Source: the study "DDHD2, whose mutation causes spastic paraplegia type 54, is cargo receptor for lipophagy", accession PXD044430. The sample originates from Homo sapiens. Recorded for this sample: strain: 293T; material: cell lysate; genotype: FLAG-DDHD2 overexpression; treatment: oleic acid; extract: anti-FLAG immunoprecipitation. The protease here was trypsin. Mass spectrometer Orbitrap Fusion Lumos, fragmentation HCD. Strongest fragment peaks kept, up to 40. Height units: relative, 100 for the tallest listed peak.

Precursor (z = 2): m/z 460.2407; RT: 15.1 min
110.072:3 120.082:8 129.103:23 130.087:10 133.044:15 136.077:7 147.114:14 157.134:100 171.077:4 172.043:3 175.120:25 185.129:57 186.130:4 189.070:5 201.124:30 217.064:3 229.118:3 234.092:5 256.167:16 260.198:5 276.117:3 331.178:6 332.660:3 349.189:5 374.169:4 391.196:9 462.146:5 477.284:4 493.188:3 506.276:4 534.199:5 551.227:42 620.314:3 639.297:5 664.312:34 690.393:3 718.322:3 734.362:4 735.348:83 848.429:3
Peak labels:
  175.120 y1 +R
  391.196 y3 +TD
  551.227 y4 +C[Carbamidomethyl]
  276.117 y4^2+
  664.312 y5 +L
  332.660 y5^2+
  735.348 y6 +A
  848.429 y7 +L
  185.129 b2 +AL
  256.167 b3 +A
  374.169 y3-NH3
  534.199 y4-NH3
  718.322 y6-NH3
  157.134 a2
  133.044 immonium C(cam)
Peptide: ALALC[Carbamidomethyl]TDR
Confidence: 99%
Molecular formula: C37H66N12O13S
Calculated mass: 918.4593 Da
Precursor error: +8.2 ppm
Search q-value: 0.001
Protein: Triacylglycerol hydrolase DDHD2 (DDHD2, O94830)
Position in protein: 415-422
Taxon: Homo sapiens
Measured neutral mass: 918.467 Da
Termini: one end was not made by the enzyme
Stretches of unproven order: T6-D7